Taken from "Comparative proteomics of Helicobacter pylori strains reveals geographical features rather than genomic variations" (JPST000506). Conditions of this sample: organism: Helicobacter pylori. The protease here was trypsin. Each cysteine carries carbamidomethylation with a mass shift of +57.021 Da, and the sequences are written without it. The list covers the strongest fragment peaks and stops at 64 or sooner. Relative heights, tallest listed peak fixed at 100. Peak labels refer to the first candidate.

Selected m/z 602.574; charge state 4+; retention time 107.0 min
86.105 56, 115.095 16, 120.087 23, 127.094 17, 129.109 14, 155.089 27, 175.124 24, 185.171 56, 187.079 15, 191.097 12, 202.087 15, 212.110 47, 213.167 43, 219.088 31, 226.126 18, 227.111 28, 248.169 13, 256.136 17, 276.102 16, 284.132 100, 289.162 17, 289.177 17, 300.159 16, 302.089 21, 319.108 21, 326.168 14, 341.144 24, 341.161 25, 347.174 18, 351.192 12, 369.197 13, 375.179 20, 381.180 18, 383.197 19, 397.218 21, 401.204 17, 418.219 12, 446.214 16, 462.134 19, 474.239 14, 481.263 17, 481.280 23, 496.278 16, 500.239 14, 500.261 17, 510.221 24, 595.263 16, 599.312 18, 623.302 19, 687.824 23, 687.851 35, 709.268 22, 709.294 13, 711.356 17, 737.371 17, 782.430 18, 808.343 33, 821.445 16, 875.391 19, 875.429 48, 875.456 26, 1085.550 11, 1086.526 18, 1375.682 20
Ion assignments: [(175.124, "y1"), (289.162, "y3"), (418.219, "y4"), (875.429, "y8"), (687.851, "y14++"), (737.371, "y15++"), (213.167, "b2"), (821.445, "b8"), (381.180, "y7-NH3++"), (1085.550, "y10-NH3"), (185.171, "a2"), (202.087, "internal GGS"), (300.159, "internal GEL"), (326.168, "internal VPE"), (496.278, "internal PGELV"), (510.221, "internal PEPGE"), (623.302, "internal PEPGEL")]
Rank 1: VIVPEPGELVGGSAARPNVFEGGR
Confidence in the match: strong
Not ruled out: -
Matched intensity: 28%
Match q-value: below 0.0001
Precursor neutral mass: 2406.267 Da
Order not shown by the fragments: V1-I2, V3-E8, G11-R16, P17-F20